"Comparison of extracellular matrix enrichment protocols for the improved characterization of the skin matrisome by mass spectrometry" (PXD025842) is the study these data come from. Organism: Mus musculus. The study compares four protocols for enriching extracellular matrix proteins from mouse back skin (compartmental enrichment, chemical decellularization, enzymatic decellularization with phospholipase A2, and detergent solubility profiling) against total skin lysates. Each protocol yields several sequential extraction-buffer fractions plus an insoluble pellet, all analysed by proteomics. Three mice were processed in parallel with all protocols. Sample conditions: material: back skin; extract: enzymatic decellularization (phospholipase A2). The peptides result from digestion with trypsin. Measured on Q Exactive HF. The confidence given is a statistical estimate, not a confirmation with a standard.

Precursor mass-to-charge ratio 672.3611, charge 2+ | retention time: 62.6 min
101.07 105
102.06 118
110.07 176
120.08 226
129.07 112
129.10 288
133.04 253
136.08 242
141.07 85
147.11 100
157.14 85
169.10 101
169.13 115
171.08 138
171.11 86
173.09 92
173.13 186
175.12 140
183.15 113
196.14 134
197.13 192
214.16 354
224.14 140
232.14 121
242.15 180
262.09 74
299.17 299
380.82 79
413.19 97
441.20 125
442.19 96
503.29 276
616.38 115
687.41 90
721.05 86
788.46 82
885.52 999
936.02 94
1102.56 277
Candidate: QLGC[+57.0215]PTAISAIGR (confidence 99%)
Mods: carbamidomethylation on C4 | Calculated mass: 1342.7027 Da | Bond coverage: 9 of 12 | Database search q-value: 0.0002 | Protein match: Scavenger receptor cysteine-rich type 1 protein M130 (Cd163, Q2VLH6) | Location: 305-317 | Neutral mass: 1342.708 Da | Stretches of unproven order: Q1-L2, S9-I11
Labelled peaks:
885.52 → y9
214.16 → a2
299.17 → b3
1102.56 → y11
503.29 → y5
133.04 → immonium C(cam)
242.15 → b2
224.14 → b2-H2O
175.12 → y1
441.20 → b4-H2O
232.14 → y2
616.38 → y6
101.07 → a1
173.09 → int TA
687.41 → y7
171.11 → int LG
788.46 → y8